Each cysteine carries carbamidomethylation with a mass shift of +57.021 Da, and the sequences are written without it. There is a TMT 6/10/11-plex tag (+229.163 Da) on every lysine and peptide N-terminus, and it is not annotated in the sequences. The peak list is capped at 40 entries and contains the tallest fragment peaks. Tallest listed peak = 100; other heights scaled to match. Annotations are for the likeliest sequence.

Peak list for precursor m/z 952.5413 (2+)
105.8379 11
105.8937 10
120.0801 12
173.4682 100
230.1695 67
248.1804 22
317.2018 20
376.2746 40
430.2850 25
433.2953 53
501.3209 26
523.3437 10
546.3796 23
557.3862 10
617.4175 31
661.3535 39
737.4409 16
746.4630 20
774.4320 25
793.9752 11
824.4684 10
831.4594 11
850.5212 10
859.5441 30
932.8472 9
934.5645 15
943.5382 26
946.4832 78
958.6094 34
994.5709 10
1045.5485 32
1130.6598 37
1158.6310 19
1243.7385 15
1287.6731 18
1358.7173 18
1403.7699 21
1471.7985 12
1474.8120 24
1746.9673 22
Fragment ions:
mz,ion
376.2746,y1 +K
433.2953,y2 +G
546.3796,y3 +L
617.4175,y4 +A
746.4630,y5 +E
859.5441,y6 +I
958.6094,y7 +V
1130.6598,y9 +GD
1243.7385,y10 +L
1403.7699,y11 +C
1474.8120,y12 +A
317.2018,b1 +S
430.2850,b2 +L
501.3209,b3 +A
661.3535,b4 +C
774.4320,b5 +L
831.4594,b6 +G
946.4832,b7 +D
1045.5485,b8 +V
1158.6310,b9 +I
1287.6731,b10 +E
1358.7173,b11 +A
1471.7985,b12 +L
943.5382,parent-H2O^2
230.1695,whole tag
Sequence: SLACLGDVIEALGK (confidence 0.90)
Modifications: only the fixed ones
Formula: C78[13C]8H148N18[15N]2O25S
Theoretical neutral mass: 1903.0854 Da
Precursor error: -9.1 ppm
Source protein: Kinesin-like protein (CTHT_0068430, G0SH24)
Location: 887-900
Neutral mass: 1903.068 Da
Residues whose order the peaks leave open: none

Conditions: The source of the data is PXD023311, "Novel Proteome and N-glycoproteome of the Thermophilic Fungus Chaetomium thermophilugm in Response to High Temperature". The sample analysed here came from Thermochaetoides thermophila. The enzyme used for digestion was trypsin. Mass spectrometer: Q Exactive Plus. Fragmentation method: HCD.